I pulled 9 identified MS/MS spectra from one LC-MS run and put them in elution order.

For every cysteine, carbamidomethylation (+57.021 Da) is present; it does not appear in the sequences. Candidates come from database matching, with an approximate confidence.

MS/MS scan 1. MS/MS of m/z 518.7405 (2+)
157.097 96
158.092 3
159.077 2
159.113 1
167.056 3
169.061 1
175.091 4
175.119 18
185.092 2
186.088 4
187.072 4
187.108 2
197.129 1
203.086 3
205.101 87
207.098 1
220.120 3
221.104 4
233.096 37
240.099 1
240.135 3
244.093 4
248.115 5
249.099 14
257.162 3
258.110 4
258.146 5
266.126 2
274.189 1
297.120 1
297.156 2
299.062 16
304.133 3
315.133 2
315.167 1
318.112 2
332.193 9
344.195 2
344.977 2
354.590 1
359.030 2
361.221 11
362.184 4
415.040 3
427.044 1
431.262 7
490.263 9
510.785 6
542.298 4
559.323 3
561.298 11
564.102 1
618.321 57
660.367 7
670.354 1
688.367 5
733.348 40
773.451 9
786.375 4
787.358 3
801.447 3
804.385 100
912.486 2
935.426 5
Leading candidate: TMADGAESVR
Chance of being right: 0.99
Molecular formula: C40H69N13O17S | Calculated mass: 1035.4655 Da | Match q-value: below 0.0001 | Protein: Cytosine deaminase, putative (SPO2806, Q5LPP2) | Precursor neutral mass: 1035.466 Da
Fragment matches: y1-NH3 158.092 | int(AD-CO) 159.077 | int(SV-CO) 159.113 | int(MA-CO) 175.091 | y1 175.119 | int(AD) 187.072 | int(SV) 187.108 | int(MA) 203.086 | a2 205.101 | b2 233.096 | int(GAE-H2O) 240.099 | int(ADG) 244.093 | y2-NH3 257.162 | int(GAE) 258.110 | y2 274.189 | b3 304.133 | int(ADGA) 315.133 | int(MAD) 318.112 | y3-NH3 344.195 | y3 361.221 | y4 490.263 | y5 561.298 | y6 618.321 | y7 733.348 | y8-H2O 786.375 | y8-NH3 787.358 | y8 804.385 | y9 935.426

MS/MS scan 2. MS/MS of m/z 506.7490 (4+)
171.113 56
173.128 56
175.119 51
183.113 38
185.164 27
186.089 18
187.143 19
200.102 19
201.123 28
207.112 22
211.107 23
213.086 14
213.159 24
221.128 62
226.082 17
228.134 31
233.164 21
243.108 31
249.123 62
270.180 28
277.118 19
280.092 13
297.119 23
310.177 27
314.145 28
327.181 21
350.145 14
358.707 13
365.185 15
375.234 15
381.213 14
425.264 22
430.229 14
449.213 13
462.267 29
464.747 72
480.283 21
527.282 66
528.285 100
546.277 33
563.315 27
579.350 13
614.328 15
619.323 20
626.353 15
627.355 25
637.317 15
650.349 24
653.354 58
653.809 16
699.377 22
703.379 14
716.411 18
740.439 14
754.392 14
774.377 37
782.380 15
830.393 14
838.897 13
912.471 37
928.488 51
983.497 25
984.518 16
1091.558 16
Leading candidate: VTFEGQQNHAGTTPMHLR
Chance of being right: 0.99
Molecular formula: C86H134N28O27S | Calculated mass: 2022.9694 Da | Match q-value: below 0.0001 | Protein: Amidase, hydantoinase/carbamoylase family (SPO3304, Q5LNA8) | Precursor neutral mass: 2022.967 Da
Fragment matches: a2 173.128 | y1 175.119 | b2-H2O 183.113 | b2 201.123 | int(GQQ) 314.145 | y5 2+ 327.181 | y3 425.264 | y5 653.354 | y14 2+ 774.377 | y15-NH3 2+ 830.393 | y15 2+ 838.897 | y8 912.471
Apparently also in the isolation window: IFTLHADHEQNASTSTVR (4+, m/z 507.50): y3 375.234 | y4 462.267 | y5 563.315 | y6 650.349

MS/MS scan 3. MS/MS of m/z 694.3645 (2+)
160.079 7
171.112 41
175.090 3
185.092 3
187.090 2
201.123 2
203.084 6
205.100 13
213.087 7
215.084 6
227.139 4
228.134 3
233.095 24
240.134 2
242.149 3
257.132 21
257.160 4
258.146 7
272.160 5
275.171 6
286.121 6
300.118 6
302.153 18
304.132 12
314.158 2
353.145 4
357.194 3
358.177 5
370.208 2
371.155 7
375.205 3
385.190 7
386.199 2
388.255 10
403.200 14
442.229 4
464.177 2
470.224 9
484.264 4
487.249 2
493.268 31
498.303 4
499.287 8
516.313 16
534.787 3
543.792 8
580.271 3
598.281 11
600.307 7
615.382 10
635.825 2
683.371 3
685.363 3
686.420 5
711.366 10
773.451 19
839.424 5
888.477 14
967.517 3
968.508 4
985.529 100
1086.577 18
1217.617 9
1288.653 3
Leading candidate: VAMTPDSAVQLQK
Chance of being right: 0.99
Molecular formula: C59H102N16O20S | Calculated mass: 1386.7177 Da | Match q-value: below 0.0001 | Protein: NAD(P) transhydrogenase subunit alpha (pntA, Q5LPM8) | Precursor neutral mass: 1386.714 Da
Fragment matches: b2 171.112 | int(AM-CO) 175.090 | int(PD-CO) 185.092 | int(AM) 203.084 | int(MT-CO) 205.100 | int(PD) 213.087 | int(MT-H2O) 215.084 | int(VQ) 228.134 | int(MT) 233.095 | int(QL) 242.149 | y2-H2O 257.160 | y2-NH3 258.146 | y2 275.171 | int(AMT-H2O) 286.121 | int(PDS) 300.118 | b3 302.153 | int(AMT) 304.132 | int(QLQ) 370.208 | int(PDSA) 371.155 | a4 375.205 | b4-H2O 385.190 | y3 388.255 | b4 403.200 | int(PDSAV) 470.224 | y9-H2O 2+ 484.264 | y9 2+ 493.268 | y4-H2O 498.303 | y4-NH3 499.287 | y4 516.313 | y10-H2O 2+ 534.787 | y10 2+ 543.792 | int(PDSAVQ) 598.281 | y11-H2O 2+ 600.307 | y5 615.382 | y12-H2O 2+ 635.825 | p-H2O 2+ 685.363 | y6 686.420 | y7 773.451 | y8 888.477 | y9-H2O 967.517 | y9-NH3 968.508 | y9 985.529 | y10 1086.577 | y11 1217.617 | y12 1288.653

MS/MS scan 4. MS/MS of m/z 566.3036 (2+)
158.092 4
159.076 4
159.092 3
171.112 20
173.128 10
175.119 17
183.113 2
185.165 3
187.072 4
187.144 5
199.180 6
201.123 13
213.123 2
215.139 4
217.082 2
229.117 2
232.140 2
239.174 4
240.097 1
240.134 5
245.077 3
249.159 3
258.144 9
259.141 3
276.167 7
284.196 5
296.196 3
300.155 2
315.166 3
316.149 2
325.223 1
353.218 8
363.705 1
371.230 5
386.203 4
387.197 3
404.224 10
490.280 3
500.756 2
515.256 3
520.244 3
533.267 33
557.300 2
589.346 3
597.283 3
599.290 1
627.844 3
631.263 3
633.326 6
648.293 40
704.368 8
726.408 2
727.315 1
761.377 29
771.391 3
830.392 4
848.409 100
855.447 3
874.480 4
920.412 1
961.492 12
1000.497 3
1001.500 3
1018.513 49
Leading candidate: IGISLDEQTR
Chance of being right: 0.99
Molecular formula: C47H82N14O18 | Calculated mass: 1130.5932 Da | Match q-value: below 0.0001 | Protein: Glycine dehydrogenase (decarboxylating) (gcvP, Q5LLG8) | Precursor neutral mass: 1130.593 Da
Fragment matches: y1-NH3 158.092 | b2 171.112 | int(IS-CO) 173.128 | y1 175.119 | int(IS-H2O) 183.113 | int(IS) 201.123 | int(DE-CO) 217.082 | int(LD) 229.117 | int(GIS-H2O) 240.134 | int(DE) 245.077 | int(GIS) 258.144 | y2-NH3 259.141 | y2 276.167 | b3 284.196 | int(SLD) 316.149 | b4-H2O 353.218 | b4 371.230 | y3-NH3 387.197 | y3 404.224 | y9-H2O 2+ 500.756 | y4-H2O 515.256 | y4 533.267 | p-H2O 2+ 557.300 | y5-NH3 631.263 | y5 648.293 | y6 761.377 | y7-H2O 830.392 | y7 848.409 | y8 961.492 | y9-H2O 1000.497 | y9-H2O isotope 1001.500 | y9 1018.513

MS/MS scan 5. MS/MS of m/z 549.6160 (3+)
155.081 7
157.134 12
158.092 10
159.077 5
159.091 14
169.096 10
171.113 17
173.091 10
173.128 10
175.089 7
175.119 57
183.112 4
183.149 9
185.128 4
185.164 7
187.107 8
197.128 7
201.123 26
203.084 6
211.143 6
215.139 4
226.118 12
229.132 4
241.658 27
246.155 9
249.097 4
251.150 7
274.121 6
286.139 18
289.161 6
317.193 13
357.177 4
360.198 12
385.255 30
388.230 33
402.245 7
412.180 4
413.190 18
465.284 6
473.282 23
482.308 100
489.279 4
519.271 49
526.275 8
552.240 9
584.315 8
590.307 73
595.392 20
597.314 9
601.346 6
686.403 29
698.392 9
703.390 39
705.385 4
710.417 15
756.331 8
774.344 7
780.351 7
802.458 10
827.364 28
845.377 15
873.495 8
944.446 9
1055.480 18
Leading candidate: VADIGCGTAVLAMAAAR
Chance of being right: 0.99
Molecular formula: C68H119N21O22S2 | Calculated mass: 1645.8280 Da | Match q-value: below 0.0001 | Protein: Ribosomal protein L11 methyltransferase (prmA, Q5LNT3) | Precursor neutral mass: 1645.826 Da
Fragment matches: int(TA-H2O) 155.081 | int(LA-CO) 157.134 | y1-NH3 158.092 | int(GT) 159.077 | b2 171.113 | int(TA) 173.091 | int(AM-CO) 175.089 | y1 175.119 | int(LA) 185.128 | int(AM) 203.084 | y2-NH3 229.132 | y2 246.155 | int(AMA) 274.121 | b3 286.139 | y3 317.193 | int(ADIG) 357.177 | y4 388.230 | y5 519.271 | y6 590.307 | y7 703.390 | b8-H2O 756.331 | b8 774.344 | y8 802.458 | b9-H2O 827.364 | b9 845.377 | y9 873.495 | b10 944.446

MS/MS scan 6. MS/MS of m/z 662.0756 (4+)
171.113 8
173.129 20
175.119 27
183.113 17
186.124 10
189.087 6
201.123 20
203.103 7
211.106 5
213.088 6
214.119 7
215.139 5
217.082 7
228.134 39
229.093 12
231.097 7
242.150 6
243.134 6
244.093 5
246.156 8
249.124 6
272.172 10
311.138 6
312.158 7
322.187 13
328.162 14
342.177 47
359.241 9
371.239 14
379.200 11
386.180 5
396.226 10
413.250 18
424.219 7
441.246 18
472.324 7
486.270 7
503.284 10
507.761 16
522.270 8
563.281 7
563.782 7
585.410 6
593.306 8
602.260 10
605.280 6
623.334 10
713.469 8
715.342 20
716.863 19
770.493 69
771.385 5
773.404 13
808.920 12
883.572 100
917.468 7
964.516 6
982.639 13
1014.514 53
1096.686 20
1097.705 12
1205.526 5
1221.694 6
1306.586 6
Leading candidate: VTEFYAAHGIDAEVQPFFHDVPR
Chance of being right: 0.90
Molecular formula: C123H173N31O35 | Calculated mass: 2644.2710 Da | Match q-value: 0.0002 | Protein: UDP-N-acetylglucosamine--N-acetylmuramyl-(pentapeptide) pyrophosphoryl-undecaprenol N-acetylglucosamine transferase (murG, Q5LU63) | Precursor neutral mass: 2644.273 Da
Fragment matches: a2 173.129 | y1 175.119 | b2-H2O 183.113 | y3 2+ 186.124 | b2 201.123 | y2 272.172 | b3-H2O 312.158 | y3 371.239 | y4 486.270 | y8 2+ 507.761 | y9-NH3 2+ 563.281 | y9-NH3 2+ isotope 563.782 | y5 623.334 | y7 917.468 | y8 1014.514
Apparently also in the isolation window: SEFTHIPTIALGTRPDAEIAAEFR (4+, m/z 661.34): b2 217.082 | y2 322.187 | y4 522.270 | y5 593.306 | b5 602.260 | b6 715.342

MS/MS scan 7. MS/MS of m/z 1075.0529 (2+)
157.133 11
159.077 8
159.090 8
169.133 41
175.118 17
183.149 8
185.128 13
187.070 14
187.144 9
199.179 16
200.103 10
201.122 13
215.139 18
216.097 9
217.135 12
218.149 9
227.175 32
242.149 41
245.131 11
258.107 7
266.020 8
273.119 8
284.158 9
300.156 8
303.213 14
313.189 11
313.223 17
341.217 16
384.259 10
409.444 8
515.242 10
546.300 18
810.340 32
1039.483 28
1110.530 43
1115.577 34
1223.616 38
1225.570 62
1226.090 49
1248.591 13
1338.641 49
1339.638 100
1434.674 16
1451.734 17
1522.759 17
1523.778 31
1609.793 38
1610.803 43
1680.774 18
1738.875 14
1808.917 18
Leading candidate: AIGVAQSALDIAMQYAQDRK
Chance of being right: 0.99
Molecular formula: C92H153N27O30S | Calculated mass: 2148.0997 Da | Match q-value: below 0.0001 | Protein: Isobutyryl-CoA dehydrogenase (SPO0693, Q5LVK7) | Precursor neutral mass: 2148.091 Da
Fragment matches: a2 157.133 | b2 185.128 | b3 242.149 | int(ALD) 300.156 | y2 303.213 | a4 313.223 | b4 341.217 | y4 546.300 | y9 1110.530 | y10 1223.616 | y11 1338.641 | y12 1451.734 | y13 1522.759 | y14 1609.793 | y14 isotope 1610.803

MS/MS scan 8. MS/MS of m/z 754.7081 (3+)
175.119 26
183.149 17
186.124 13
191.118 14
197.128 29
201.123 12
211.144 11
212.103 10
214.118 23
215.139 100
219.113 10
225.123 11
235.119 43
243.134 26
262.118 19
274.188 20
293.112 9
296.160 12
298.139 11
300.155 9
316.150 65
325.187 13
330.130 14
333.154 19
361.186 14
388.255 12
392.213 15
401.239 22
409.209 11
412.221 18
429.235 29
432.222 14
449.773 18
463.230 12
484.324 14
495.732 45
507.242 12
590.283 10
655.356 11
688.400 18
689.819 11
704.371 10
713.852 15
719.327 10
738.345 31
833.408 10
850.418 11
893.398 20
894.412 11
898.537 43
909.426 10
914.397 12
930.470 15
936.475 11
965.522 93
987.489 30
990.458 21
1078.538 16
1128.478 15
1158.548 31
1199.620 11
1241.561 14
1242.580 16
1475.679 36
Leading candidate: EIAFNVIPHIDVFMEDGSTK
Chance of being right: 0.90
Molecular formula: C102H156N24O32S | Calculated mass: 2261.1038 Da | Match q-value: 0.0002 | Protein: Aspartate-semialdehyde dehydrogenase (asd, Q5LM52) | Precursor neutral mass: 2261.102 Da
Fragment matches: a2 215.139 | b2-H2O 225.123 | b2 243.134 | b3-H2O 296.160 | int(AFN) 333.154 | int(FNV) 361.186 | y4 392.213 | int(AFNV) 432.222 | int(PHID) 463.230 | y5 507.242 | y12 2+ 689.819 | y13 2+ 738.345 | y8 914.397 | y10 1128.478 | y11 1241.561 | y13 1475.679
Apparently also in the isolation window: ELTTYELLVDDAPLNSVIQK (3+, m/z 754.40): y3 388.255 | y6 688.400 | b7 850.418 | y8 898.537 | y11 1199.620

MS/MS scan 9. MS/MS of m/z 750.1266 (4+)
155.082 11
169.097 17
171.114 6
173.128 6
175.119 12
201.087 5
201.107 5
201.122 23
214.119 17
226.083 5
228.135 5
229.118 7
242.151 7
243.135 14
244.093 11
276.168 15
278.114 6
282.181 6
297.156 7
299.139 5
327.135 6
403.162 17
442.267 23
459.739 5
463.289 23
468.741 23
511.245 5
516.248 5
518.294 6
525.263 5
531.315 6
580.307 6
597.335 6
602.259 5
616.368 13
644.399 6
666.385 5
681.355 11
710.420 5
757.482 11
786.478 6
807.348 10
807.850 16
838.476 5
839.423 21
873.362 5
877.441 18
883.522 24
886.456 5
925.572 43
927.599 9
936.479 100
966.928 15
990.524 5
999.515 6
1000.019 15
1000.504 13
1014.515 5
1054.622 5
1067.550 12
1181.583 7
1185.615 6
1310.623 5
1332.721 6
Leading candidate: LEDQGIEGLGNVYYNFMEPALIEAALK
Chance of being right: 0.90
Molecular formula: C136H209N31O43S | Calculated mass: 2996.4841 Da | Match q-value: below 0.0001 | Protein: Phosphoenolpyruvate carboxykinase (ATP) (pckA, Q5LVJ2) | Precursor neutral mass: 2996.477 Da
Fragment matches: int(GLG) 228.135 | b2 243.135 | int(PAL) 282.181 | y9 2+ 463.289 | y5 531.315 | y6 644.399 | y7 757.482 | y9 925.572 | y16 2+ 936.479 | y10 1054.622 | y12 1332.721
Apparently also in the isolation window: VNVGNIIGAVENMPGTYLETR (3+, m/z 749.72): y1 175.119 | b2 214.119 | y2 276.168 | y4 518.294 | b6 597.335 | y5 681.355 | b7 710.420 | b9 838.476 | y7 839.423

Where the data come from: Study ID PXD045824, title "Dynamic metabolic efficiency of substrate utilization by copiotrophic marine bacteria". Species listed for the study: Alteromonas macleodii and Ruegeria pomeroyi DSS-3. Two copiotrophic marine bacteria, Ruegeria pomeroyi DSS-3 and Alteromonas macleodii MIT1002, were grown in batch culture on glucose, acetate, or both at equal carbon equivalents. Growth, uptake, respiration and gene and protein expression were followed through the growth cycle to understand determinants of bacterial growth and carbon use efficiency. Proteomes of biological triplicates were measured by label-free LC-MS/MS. Conditions of this sample: strain: DSS-3; material: cells; medium: acetate. The protease here was trypsin. Acquired on Orbitrap Fusion.